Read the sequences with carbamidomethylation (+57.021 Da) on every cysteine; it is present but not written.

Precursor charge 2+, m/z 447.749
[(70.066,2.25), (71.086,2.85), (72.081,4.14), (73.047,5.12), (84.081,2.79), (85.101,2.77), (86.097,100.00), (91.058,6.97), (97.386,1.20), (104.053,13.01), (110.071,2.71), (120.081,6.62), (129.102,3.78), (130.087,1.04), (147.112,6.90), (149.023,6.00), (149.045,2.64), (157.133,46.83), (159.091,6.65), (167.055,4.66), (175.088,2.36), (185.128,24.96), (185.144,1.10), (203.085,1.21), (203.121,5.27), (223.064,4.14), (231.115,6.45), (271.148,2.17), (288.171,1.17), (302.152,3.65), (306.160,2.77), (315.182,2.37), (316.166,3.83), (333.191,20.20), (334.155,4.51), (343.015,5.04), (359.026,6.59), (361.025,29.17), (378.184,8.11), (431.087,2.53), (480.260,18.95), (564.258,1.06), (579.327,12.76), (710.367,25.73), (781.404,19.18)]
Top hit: LAMVFWK
Confidence: 99%
Also possible: none found
Mods: none; Formula: C45H67N9O8S; Monoisotopic mass: 893.4833 Da; Backbone bonds with an ion: 6 of 6; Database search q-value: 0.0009; Observed mass: 893.483 Da; Residues the ladder does not order: none
Fragment ions:
  86.097 Imm-L/I
  157.133 a_2
  710.367 y_5
  185.128 b_2
  333.191 y_2
  781.404 y_6
  480.260 y_3
  104.053 Imm-M
  579.327 y_4
  378.184 MVF internal
  147.112 y_1
  159.091 Imm-W
  120.081 Imm-F
  231.115 MV internal
  203.121 MV-28 internal
  334.155 FW internal
  72.081 Imm-V
  316.166 b_3
  129.102 y_1-18
  302.152 AMV internal
  84.081 Imm-K-17
  306.160 FW-28 internal
  315.182 y_2-18
  175.088 AM-28 internal
  203.085 AM internal
  288.171 a_3
  564.258 MVFW internal
  130.087 y_1-17

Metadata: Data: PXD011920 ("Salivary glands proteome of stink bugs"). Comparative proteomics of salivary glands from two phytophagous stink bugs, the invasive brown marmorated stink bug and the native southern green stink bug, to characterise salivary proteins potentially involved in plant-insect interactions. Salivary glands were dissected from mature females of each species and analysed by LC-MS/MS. Salivary glands of four mature females per species dissected, sonicated in extraction buffer, centrifuged; reduced, alkylated, 2D Clean-Up Kit, in-solution trypsin digestion; nanoLC-ESI Q Exactive Plus, positive mode. Experimental condition: material: salivary glands (mature females); extract: soluble protein, trypsin digest. Enzyme: trypsin. MS/MS acquired on Q Exactive Plus.